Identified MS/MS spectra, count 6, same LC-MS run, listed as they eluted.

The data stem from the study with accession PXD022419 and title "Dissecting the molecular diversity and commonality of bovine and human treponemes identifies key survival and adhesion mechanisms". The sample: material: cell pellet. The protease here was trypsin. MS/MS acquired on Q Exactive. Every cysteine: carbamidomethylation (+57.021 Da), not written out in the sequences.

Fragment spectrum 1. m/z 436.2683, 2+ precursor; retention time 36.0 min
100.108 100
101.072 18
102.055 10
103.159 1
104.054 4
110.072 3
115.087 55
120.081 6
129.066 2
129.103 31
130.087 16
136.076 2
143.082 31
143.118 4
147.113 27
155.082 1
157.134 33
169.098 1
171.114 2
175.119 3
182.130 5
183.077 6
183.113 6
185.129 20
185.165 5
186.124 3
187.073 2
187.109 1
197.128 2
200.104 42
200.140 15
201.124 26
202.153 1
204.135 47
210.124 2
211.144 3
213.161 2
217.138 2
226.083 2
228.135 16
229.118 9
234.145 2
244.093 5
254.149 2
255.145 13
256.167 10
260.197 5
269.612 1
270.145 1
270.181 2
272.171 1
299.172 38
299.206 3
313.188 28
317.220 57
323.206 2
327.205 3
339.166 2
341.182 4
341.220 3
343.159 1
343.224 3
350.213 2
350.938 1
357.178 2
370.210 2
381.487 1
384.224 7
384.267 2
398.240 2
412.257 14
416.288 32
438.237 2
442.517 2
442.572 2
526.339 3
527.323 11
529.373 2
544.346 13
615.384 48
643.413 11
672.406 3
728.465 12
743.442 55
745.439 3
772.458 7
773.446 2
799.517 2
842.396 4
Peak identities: y1+ at 147.113; y2+ at 260.197; y3+ at 317.220; y4+ at 416.288; y5+ at 529.373; y6+ at 643.413; y7+ at 772.458; b2+ at 229.118; b3+ at 343.159; y1-H2O+ at 129.103; y1-NH3+ at 130.087; y3-H2O+ at 299.206; b4-H2O+ at 438.237; a2+ at 201.124; Imm-E at 102.055
Likeliest peptide: VENLVGIK
Match probability: 99%
Error: +5.2 ppm
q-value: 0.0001
Likely co-fragmented peptide: AALAQVIGK (2+), giving b2+ at 143.082; y2+ at 204.135; b3+ at 256.167; b4+ at 327.205; y5+ at 544.346; y6+ at 615.384; y7+ at 728.465

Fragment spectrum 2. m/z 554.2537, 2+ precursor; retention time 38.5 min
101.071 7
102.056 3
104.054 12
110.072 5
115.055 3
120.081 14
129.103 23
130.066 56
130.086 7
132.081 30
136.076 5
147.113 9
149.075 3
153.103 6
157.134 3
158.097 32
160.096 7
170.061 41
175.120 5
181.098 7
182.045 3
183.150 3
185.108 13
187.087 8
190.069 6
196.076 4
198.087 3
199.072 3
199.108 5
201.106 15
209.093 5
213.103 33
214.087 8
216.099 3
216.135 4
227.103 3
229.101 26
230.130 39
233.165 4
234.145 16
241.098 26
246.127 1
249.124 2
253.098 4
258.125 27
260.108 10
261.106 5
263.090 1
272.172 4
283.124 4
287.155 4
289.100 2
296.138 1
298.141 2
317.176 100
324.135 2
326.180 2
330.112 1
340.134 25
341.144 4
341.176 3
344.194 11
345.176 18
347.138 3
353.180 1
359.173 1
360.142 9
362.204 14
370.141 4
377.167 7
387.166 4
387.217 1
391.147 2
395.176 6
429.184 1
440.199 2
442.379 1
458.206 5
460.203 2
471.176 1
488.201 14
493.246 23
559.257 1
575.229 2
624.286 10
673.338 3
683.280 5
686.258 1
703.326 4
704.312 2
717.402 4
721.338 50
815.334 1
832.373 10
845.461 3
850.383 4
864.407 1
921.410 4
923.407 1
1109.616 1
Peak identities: y1+ at 147.113; y2+ at 234.145; y3+ at 362.204; y4+ at 493.246; y5+ at 624.286; y6+ at 721.338; y7+ at 850.383; y8+ at 921.410; b2+ at 258.125; b3+ at 387.166; y1-H2O+ at 129.103; y1-NH3+ at 130.086; y2-H2O+ at 216.135; y3-H2O+ at 344.194; y3-NH3+ at 345.176; y6-H2O+ at 703.326; y6-NH3+ at 704.312; y7-H2O+ at 832.373; a2+ at 230.130; a3+ at 359.173; int. AEP at 298.141; int. MQS at 347.138; int. PMM at 360.142; int. MMQ at 391.147; int. AEPM at 429.184; int. PMMQ at 488.201; int. PMMQS at 575.229; Imm-Q at 101.071; Imm-E at 102.056; Imm-M at 104.054
Likeliest peptide: WAEPMMQSK
Match probability: 99%
Error: +3.6 ppm
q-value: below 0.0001
Source protein: Adenosine deaminase (FUT82_15755, A0A0B7GX90)
Position in protein: 140-148

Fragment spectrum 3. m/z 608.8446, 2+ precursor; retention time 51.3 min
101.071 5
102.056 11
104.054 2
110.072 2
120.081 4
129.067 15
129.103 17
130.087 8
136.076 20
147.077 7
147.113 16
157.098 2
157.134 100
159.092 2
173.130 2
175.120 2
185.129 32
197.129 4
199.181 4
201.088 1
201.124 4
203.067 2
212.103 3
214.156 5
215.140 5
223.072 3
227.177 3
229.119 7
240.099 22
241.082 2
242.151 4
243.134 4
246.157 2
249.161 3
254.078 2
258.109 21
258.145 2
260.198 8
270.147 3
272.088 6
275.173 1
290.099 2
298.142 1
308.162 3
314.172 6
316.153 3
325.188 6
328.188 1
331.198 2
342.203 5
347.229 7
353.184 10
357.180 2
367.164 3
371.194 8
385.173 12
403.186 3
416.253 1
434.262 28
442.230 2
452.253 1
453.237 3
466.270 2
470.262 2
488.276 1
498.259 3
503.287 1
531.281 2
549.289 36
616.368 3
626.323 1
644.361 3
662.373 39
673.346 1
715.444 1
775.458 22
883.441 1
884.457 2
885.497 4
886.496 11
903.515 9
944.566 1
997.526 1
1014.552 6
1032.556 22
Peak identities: y1+ at 147.113; y2+ at 260.198; y3+ at 347.229; y4+ at 434.262; y5+ at 549.289; y6+ at 662.373; y7+ at 775.458; y8+ at 903.515; y9+ at 1032.556; b2+ at 185.129; b3+ at 314.172; b4+ at 442.230; y1-H2O+ at 129.103; y1-NH3+ at 130.087; y4-H2O+ at 416.253; y5-H2O+ at 531.281; y6-H2O+ at 644.361; y8-NH3+ at 886.496; y9-H2O+ at 1014.552; a2+ at 157.134; int. SI-CO at 173.130; int. II-CO at 199.181; int. SI at 201.124; int. DS at 203.067; int. QI-CO at 214.156; int. IE-CO at 215.140; int. II at 227.177; int. ID at 229.119; int. EQ-H2O at 240.099; int. QI at 242.151; int. IE at 243.134; int. EQ at 258.109; int. DSS-H2O at 272.088; int. DSS at 290.099; int. IDS-H2O at 298.142; int. IDS at 316.153; int. IID at 342.203; int. IEQ-H2O at 353.184; int. IEQ at 371.194; int. IDSS at 403.186; int. QIID at 470.262; Imm-Q at 101.071; Imm-E at 102.056
Likeliest peptide: AIEQIIDSSIK
Match probability: 99%
Error: +2.9 ppm
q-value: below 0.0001

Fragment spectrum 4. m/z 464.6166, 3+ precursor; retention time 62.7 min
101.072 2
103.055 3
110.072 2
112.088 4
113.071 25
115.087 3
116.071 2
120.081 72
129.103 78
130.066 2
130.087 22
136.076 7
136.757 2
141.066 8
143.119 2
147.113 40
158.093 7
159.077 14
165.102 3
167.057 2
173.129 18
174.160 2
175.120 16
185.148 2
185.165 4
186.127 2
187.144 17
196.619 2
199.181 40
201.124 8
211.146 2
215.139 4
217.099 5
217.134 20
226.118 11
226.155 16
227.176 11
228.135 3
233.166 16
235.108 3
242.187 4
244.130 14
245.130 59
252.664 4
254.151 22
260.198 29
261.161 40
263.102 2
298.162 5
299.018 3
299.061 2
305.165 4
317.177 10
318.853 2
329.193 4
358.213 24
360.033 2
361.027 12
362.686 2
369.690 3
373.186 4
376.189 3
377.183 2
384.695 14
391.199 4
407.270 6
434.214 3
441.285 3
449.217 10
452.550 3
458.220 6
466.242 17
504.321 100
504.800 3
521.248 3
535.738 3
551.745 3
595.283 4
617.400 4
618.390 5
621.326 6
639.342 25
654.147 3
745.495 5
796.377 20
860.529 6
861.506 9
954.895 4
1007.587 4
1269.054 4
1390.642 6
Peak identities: y1+ at 147.113; y2+ at 260.198; y3+ at 407.270; y4+ at 504.321; y4++ at 252.664; y5+ at 617.400; y6+ at 745.495; y7+ at 860.529; y8+ at 1007.587; b2+ at 159.077; y1-H2O+ at 129.103; y1-NH3+ at 130.087; y2-H2O+ at 242.187; b2-H2O+ at 141.066; b3-H2O+ at 254.151; int. IPF at 358.213; int. IFD at 376.189; int. FDK at 391.199; Imm-F at 120.081
Likeliest peptide: GTIIFDKIPFIK
Match probability: 99%
Error: +4.0 ppm
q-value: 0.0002
Source protein: Lipoprotein (FUT82_03745, A0A0B7H1G7)
Position in protein: 166-177

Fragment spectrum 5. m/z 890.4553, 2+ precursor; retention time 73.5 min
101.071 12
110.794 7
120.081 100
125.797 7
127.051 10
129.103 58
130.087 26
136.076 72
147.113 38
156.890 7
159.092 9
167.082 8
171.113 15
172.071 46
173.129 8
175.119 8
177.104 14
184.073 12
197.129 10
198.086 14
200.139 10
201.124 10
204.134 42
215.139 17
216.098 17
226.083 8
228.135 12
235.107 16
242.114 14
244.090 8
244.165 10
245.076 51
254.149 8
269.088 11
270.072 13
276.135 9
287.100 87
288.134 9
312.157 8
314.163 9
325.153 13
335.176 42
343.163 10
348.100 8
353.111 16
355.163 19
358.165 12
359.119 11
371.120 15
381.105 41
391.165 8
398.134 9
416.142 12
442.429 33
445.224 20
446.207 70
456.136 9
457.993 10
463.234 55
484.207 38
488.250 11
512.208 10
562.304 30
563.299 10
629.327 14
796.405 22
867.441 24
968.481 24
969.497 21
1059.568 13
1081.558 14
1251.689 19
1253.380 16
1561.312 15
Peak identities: y1+ at 147.113; y2+ at 204.134; y3+ at 335.176; y4+ at 463.234; y5+ at 562.304; y7+ at 796.405; y8+ at 867.441; y9+ at 968.481; y12+ at 1251.689; b2+ at 172.071; b3+ at 287.100; b4+ at 416.142; y1-H2O+ at 129.103; y1-NH3+ at 130.087; y4-H2O+ at 445.224; y4-NH3+ at 446.207; b3-H2O+ at 269.088; b3-NH3+ at 270.072; b4-H2O+ at 398.134; int. IG at 171.113; int. LT-H2O at 197.129; int. VQ-CO at 200.139; int. LT at 215.139; int. VQ at 228.135; int. SF at 235.107; int. DE at 245.076; int. NDE at 359.119; Imm-Q at 101.071; Imm-F at 120.081
Likeliest peptide: GNDEIGLLTASFVQMGK
Match probability: 99%
Error: +4.9 ppm
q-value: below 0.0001

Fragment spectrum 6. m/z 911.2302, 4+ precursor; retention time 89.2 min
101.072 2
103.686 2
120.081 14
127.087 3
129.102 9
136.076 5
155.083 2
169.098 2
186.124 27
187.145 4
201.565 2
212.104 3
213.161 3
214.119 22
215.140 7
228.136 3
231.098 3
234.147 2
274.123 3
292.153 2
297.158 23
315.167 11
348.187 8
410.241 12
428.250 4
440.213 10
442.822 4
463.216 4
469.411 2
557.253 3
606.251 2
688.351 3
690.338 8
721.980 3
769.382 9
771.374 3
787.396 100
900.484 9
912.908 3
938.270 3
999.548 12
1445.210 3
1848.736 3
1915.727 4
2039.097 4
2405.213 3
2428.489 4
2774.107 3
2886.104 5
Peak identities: y2+ at 234.147; y3+ at 348.187; y4+ at 463.216; y7+ at 690.338; y8+ at 787.396; y9+ at 900.484; y10+ at 999.548; b2+ at 214.119; b3+ at 315.167; b4+ at 428.250; y1-H2O+ at 129.102; y8-H2O+ at 769.382; b3-H2O+ at 297.158; b4-H2O+ at 410.241; a2+ at 186.124; int. PG-CO at 127.087; int. PG at 155.083; int. TI-CO at 187.145; int. PGG at 212.104; int. VL at 213.161; int. TI at 215.140; int. LN at 228.136; int. TE at 231.098; int. IC at 274.123; int. PGGLD at 440.213
Likeliest peptide: NVTIICDTELNEVLEKTDETLLVVLPGGLDNSK
Match probability: 90%
Error: +4.4 ppm
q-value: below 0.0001